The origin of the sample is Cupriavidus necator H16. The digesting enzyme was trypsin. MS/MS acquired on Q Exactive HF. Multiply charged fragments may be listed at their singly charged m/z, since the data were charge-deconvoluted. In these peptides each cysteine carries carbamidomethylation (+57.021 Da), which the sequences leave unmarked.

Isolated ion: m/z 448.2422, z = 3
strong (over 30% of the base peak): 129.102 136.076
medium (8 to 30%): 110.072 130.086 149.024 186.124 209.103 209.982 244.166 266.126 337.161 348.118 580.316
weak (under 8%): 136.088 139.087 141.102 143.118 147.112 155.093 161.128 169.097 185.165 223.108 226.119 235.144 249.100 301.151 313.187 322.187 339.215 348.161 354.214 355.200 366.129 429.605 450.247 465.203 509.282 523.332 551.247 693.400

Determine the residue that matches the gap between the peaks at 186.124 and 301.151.
Delta = 115.027; match: aspartate (D) (residue mass 115.027).

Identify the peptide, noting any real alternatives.
GKDSYVLAHQPK (0.99)

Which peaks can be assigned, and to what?
y1 at 147.112, y2 at 244.166, y4 at 509.282, y5 at 580.316, y6 at 693.400, b2 at 186.124, b3 at 301.151, b5 at 551.247, y1-H2O at 129.102, y1-NH3 at 130.086, y3-H2O at 354.214, y3-NH3 at 355.200, b2-NH3 at 169.097, int. LAH at 322.187, int. AHQ at 337.161, int. DSY-H2O at 348.118, int. DSY at 366.129, int. LAHQ at 450.247, imm H at 110.072, imm Y at 136.076

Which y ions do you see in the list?
y1, y2, y4, y5 and y6.